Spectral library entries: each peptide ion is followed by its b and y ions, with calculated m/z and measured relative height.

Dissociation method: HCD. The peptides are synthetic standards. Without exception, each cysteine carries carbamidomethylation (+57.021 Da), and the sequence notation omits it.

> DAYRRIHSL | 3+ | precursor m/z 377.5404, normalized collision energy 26
110.071 0.080 Imm-H
132.102 0.340 y1
187.071 0.020 b2
219.134 0.200 y2
331.672 0.080 b5²⁺
356.193 0.070 y3
388.214 0.050 b6²⁺
456.744 1.000 b7²⁺
472.775 0.070 y7²⁺
500.260 0.380 b8²⁺
508.293 0.120 y8²⁺
775.421 0.020 b6

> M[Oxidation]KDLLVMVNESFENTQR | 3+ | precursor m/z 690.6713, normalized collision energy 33
175.119 0.320 y1
303.178 0.100 y2
358.704 0.030 b6²⁺
391.165 0.040 b3
404.225 0.160 y3
424.224 0.080 b7²⁺
504.249 0.120 b4
518.268 0.450 y4
595.301 0.040 b10²⁺
617.333 0.370 b5
647.311 0.670 y5
716.401 0.830 b6
794.379 0.650 y6
847.442 0.700 b7
881.411 1.000 y7
946.510 0.130 b8
1010.454 0.340 y8
1060.553 0.040 b9
1124.497 0.560 y9
1223.565 0.150 y10

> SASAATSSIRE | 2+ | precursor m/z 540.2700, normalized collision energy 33
148.060 0.022 y1
159.076 0.880 b2
246.108 0.293 b3
304.162 0.065 y2
317.146 0.098 b4
388.183 0.065 b5
417.246 0.054 y3
489.230 0.022 b6
504.278 0.228 y4
591.310 0.609 y5
692.357 1.000 y6
763.394 0.935 y7
834.432 0.380 y8
921.464 0.554 y9

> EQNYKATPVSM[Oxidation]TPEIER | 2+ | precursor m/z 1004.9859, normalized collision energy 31
175.119 0.100 y1
258.108 0.150 b2
372.151 0.250 b3
535.215 0.250 b4
643.341 0.250 y5
734.347 0.350 b6
737.882 0.150 y13²⁺
744.389 0.100 y6
819.414 0.150 y14²⁺
835.394 0.450 b7
876.435 0.150 y15²⁺
978.456 0.150 y8
1174.577 1.000 y10
1275.625 0.400 y11
1346.662 0.450 y12
1474.757 0.150 y13

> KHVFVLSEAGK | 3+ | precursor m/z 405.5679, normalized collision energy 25
147.113 0.040 y1
204.134 0.120 y2
246.127 0.060 y5²⁺
256.653 0.050 b4²⁺
266.161 0.060 b2
275.171 0.260 y3
302.669 0.100 y6²⁺
306.187 0.120 b5²⁺
362.729 0.080 b6²⁺
365.230 0.130 b3
404.214 0.150 y4
491.246 1.000 y5
512.298 0.250 b4
604.330 0.530 y6
611.366 0.390 b5
703.398 0.080 y7
724.450 0.040 b6

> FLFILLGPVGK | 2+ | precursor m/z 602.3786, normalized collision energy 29
204.134 0.090 y2
261.160 0.880 b2
400.255 0.150 y4
408.228 0.550 b3
457.277 0.590 y5
521.312 0.130 b4
570.361 0.380 y6
683.445 0.790 y7
796.529 0.340 y8
943.598 1.000 y9

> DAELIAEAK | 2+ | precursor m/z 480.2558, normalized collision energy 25
147.113 0.040 y1
187.071 0.920 b2
218.150 0.220 y2
266.160 0.060 y5²⁺
316.114 0.790 b3
322.703 0.020 y6²⁺
347.193 0.140 y3
387.224 0.030 y7²⁺
418.230 0.710 y4
422.742 0.020 y8²⁺
429.198 0.300 b4
531.314 0.950 y5
542.282 0.060 b5
613.319 0.020 b6
644.398 1.000 y6
773.440 0.830 y7
844.477 0.010 y8

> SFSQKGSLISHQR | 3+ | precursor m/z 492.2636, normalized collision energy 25
235.108 0.150 b2
264.138 0.100 y4²⁺
320.680 0.100 y5²⁺
440.236 0.100 y3
449.249 0.050 y8²⁺
513.296 0.100 y9²⁺
527.268 0.450 y4
620.841 1.000 y11²⁺
640.353 0.100 y5
722.347 0.050 b7
835.431 0.200 b8

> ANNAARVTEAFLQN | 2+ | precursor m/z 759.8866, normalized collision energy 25
133.061 0.070 y1
186.087 0.050 b2
261.119 0.720 y2
300.130 0.040 b3
371.167 0.040 b4
374.203 0.370 y3
442.204 0.010 b5
464.236 0.070 b9²⁺
499.754 0.530 b10²⁺
521.272 0.140 y4
573.289 0.550 b11²⁺
592.309 0.070 y5
598.306 0.060 b6
629.831 0.280 b12²⁺
693.860 0.160 b13²⁺
697.374 0.110 b7
721.352 0.030 y6
798.422 0.130 b8
822.399 0.030 y7
927.464 0.270 b9
998.501 0.630 b10
1077.569 0.020 y9
1145.570 1.000 b11
1148.606 0.040 y10
1219.643 0.010 y11
1258.654 0.850 b12
1386.712 0.040 b13

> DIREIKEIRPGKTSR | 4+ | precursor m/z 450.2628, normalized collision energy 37
175.119 0.270 y1
229.118 0.060 b2
257.635 0.010 b4²⁺
262.151 0.070 y2
305.523 0.020 y8³⁺
323.188 0.090 y6²⁺
363.199 0.140 y3
385.219 0.240 b3
391.235 0.050 y10³⁺
401.238 0.080 y7²⁺
428.930 0.030 y11³⁺
442.745 0.020 b7²⁺
457.780 0.660 y8²⁺
491.294 0.020 y4
512.967 0.010 b13³⁺
514.262 0.480 b4
522.301 1.000 y9²⁺
523.978 0.100 y13³⁺
548.315 0.050 y5
561.672 0.020 y14³⁺
577.338 0.040 b9²⁺
586.349 0.430 y10²⁺
627.346 0.130 b5
642.891 0.020 y11²⁺
645.368 0.280 y6
718.423 0.010 b12²⁺
755.441 0.030 b6

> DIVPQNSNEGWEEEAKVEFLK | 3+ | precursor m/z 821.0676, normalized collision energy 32
147.113 0.140 y1
229.118 1.000 b2
260.197 0.097 y2
328.187 0.097 b3
382.239 0.011 y6²⁺
407.265 0.129 y3
417.758 0.021 y7²⁺
482.279 0.021 y8²⁺
536.308 0.140 y4
546.800 0.032 y9²⁺
611.322 0.043 y10²⁺
635.376 0.129 y5
704.361 0.032 y11²⁺
732.872 0.075 y12²⁺
763.471 0.097 y6
797.393 0.032 y13²⁺
834.508 0.108 y7
854.415 0.054 y14²⁺
897.931 0.065 y15²⁺
954.952 0.194 y16²⁺
963.551 0.086 y8
1018.982 0.054 y17²⁺
1067.508 0.441 y18²⁺
1092.594 0.108 y9
1117.042 0.011 y19²⁺
1221.636 0.097 y10
1407.715 0.032 y11
1464.737 0.075 y12
1593.780 0.021 y13
1707.822 0.011 y14
1794.854 0.011 y15
1908.897 0.011 y16

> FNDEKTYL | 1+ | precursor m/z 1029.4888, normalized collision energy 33
262.119 0.490 b2
295.165 0.070 y2
377.146 1.000 b3
396.213 0.030 y3
506.188 0.700 b4
524.308 0.410 y4
634.283 0.270 b5
653.350 0.120 y5
735.331 0.940 b6
768.377 0.050 y6
898.394 0.330 b7